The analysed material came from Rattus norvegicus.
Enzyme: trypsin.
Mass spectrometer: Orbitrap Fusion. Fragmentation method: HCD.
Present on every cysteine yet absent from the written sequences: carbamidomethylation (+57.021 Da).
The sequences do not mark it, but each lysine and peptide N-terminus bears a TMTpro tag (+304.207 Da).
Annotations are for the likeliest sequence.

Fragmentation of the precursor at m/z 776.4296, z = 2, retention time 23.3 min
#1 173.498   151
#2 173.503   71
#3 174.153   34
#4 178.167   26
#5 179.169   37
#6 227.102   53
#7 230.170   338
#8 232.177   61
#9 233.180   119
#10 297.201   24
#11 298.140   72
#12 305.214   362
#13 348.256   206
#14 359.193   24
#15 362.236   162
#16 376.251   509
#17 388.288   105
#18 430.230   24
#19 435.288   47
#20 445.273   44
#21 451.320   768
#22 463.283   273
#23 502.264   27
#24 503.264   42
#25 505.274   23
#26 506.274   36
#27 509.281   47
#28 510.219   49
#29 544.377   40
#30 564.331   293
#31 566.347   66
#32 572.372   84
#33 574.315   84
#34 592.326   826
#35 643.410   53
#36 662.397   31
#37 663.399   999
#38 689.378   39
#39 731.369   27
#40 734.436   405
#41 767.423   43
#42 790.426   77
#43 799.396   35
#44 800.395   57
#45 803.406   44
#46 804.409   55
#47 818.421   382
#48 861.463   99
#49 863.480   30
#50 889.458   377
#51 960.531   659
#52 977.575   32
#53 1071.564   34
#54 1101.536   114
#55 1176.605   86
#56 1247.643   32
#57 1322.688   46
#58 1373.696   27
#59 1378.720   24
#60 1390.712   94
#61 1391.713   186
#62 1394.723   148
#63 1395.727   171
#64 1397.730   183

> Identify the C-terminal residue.
K (lysine).

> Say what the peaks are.
451.320 [y1+]; 566.347 [y2+]; 663.399 [y3+]; 734.436 [y4+]; 863.480 [y5+]; 960.531 [y6+]; 1176.605 [y8+]; 376.251 [b1+]; 463.283 [b2+]; 592.326 [b3+]; 689.378 [b4+]; 818.421 [b5+]; 889.458 [b6+]; 1101.536 [b8+]; 1071.564 [y7-H2O+]; 445.273 [b2-H2O+]; 574.315 [b3-H2O+]; 348.256 [a1+]; 435.288 [a2+]; 564.331 [a3+]; 790.426 [a5+]; 861.463 [a6+]; 767.423 [precursor-H2O++]; 227.102 [internal EP]; 298.140 [internal PEA]; 510.219 [internal PEAPD]; 305.214 [cleaved tag]

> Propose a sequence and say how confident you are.
ASEPEAPDK
Reliability: very high, 99%